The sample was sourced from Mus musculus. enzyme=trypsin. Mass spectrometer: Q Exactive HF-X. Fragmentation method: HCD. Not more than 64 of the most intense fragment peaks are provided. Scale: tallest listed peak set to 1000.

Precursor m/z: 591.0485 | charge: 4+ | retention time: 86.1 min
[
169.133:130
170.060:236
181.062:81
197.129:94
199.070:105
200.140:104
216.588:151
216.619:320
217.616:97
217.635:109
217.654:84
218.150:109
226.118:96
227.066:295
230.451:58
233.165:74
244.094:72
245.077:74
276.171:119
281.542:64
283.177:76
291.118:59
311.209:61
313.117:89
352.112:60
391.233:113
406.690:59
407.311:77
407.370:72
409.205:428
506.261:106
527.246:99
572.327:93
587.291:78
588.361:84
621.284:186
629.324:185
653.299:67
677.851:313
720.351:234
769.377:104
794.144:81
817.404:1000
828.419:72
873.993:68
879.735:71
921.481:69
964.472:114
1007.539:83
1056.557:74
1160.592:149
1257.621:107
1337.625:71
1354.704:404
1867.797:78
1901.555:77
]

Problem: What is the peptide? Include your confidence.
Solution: EDSWTLFKPPPVFPVDNSSAK
P(correct): 99%
Could also be: none close

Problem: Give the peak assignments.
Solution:
- y2, 218.150
- y5, 506.261
- y6, 621.284
- y7, 720.351
- y8, 817.404
- y8++, 409.205
- y9, 964.472
- y11, 1160.592
- y12++, 629.324
- y13, 1354.704
- y13++, 677.851
- b2, 245.077
- y2-H2O, 200.140
- b2-H2O, 227.066
- int PV-CO, 169.133
- int PV, 197.129
- int FK, 276.171
- int PPPV, 391.233

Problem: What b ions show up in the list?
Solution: b2.

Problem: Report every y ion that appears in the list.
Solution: y2, y5, y6, y7, y8, y9, y11, y12 and y13.